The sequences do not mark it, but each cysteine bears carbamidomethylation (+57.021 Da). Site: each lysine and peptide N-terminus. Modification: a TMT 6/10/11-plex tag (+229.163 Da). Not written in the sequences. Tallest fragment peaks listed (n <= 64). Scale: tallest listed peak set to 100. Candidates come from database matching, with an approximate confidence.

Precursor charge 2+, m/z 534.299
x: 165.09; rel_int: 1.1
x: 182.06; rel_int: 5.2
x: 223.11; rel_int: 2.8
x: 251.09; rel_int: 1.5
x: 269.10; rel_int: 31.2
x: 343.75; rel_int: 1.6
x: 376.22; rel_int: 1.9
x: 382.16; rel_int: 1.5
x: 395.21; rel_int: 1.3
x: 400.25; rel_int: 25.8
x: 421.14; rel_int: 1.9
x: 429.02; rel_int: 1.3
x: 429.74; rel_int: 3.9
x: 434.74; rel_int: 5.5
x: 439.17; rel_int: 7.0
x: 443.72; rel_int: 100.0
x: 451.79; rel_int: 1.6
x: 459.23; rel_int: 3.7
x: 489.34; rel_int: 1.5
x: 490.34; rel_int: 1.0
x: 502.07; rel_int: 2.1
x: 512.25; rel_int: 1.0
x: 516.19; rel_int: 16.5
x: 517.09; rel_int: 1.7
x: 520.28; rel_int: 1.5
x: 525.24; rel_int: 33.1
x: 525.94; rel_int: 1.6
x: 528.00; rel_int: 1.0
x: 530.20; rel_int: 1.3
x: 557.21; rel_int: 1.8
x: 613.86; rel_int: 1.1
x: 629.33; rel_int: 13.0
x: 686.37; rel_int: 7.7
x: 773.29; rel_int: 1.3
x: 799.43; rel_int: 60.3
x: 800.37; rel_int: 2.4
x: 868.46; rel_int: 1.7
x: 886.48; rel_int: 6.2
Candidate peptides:
- ASAAVGLSY [99%]
Modified residues: only the fixed ones; Formula: C45[13C]4H79N10[15N]O15; Bond coverage: 5 of 8; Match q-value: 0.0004; Source protein: Isovaleryl-CoA dehydrogenase, mitochondrial (Ivd, P12007); Protein positions: 119-127; Species: Rattus norvegicus; Specificity: one end was not made by the enzyme; Order taken from the database: A1-A3, A4-V5
Peak identities:
y1	182.06
y2	269.10
y3	382.16
y4	439.17
b3	459.23
parent-H2O++	525.24
b5	629.33
b6	686.37
b7	799.43
b7 isotope	800.37
b8	886.48

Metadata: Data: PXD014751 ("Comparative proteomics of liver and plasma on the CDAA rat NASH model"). The biological source of the sample is Rattus norvegicus. The sample: strain: Han Wistar (RjHan:WI); time: 12 weeks on diet; diet: CDAA and CSAA animals mixed in one TMT plex. Proteolytic enzyme: trypsin. Spectra from Orbitrap Fusion Lumos, fragmentation method CID. Low-resolution MS/MS; allow 0.5 m/z on fragment masses.